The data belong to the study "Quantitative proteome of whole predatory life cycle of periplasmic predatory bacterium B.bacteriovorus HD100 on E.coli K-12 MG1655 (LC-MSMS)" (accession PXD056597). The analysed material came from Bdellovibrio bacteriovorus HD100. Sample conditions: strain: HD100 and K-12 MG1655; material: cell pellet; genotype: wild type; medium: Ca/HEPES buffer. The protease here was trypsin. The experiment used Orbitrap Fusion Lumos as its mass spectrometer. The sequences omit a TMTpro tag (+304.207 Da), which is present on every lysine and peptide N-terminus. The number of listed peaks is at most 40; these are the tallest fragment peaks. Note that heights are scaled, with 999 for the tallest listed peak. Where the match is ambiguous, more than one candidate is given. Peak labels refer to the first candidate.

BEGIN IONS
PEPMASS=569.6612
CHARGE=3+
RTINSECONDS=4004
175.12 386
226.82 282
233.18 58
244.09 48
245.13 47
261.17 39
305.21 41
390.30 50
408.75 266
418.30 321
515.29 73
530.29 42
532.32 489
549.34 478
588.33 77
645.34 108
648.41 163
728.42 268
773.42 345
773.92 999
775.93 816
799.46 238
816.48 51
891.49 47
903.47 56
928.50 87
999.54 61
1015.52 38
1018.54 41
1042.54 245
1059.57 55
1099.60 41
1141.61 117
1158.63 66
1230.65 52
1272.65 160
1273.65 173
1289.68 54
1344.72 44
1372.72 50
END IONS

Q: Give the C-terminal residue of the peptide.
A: Arginine, written R.

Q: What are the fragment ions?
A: {"y(1)": 175.12, "y(4)": 532.32, "y(7)": 816.48, "y(7)^2+": 408.75, "y(9)": 1059.57, "y(9)^2+": 530.29, "y(10)": 1158.63, "y(11)": 1289.68, "y(11)^2+": 645.34, "b(1)": 418.30, "b(2)": 549.34, "b(3)": 648.41, "b(5)": 891.49, "b(8)^2+": 588.33, "y(4)-NH3": 515.29, "y(6)-NH3": 728.42, "y(7)-NH3": 799.46, "y(8)-NH3": 928.50, "y(9)-NH3": 1042.54, "y(10)-NH3": 1141.61, "y(11)-NH3": 1272.65, "a(1)": 390.30, "internal NE": 244.09, "internal PF": 245.13, "tag ion": 305.21, "y(11)-NH3 isotope": 1273.65}

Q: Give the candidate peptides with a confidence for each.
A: LMVNEAGRPFLR
Match confidence: very strong

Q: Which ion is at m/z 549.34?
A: For m/z 549.34, the assignment is b(2): the first 2 residues (LM), charge 1+.

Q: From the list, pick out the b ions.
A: b1, b2, b3, b5 and b8.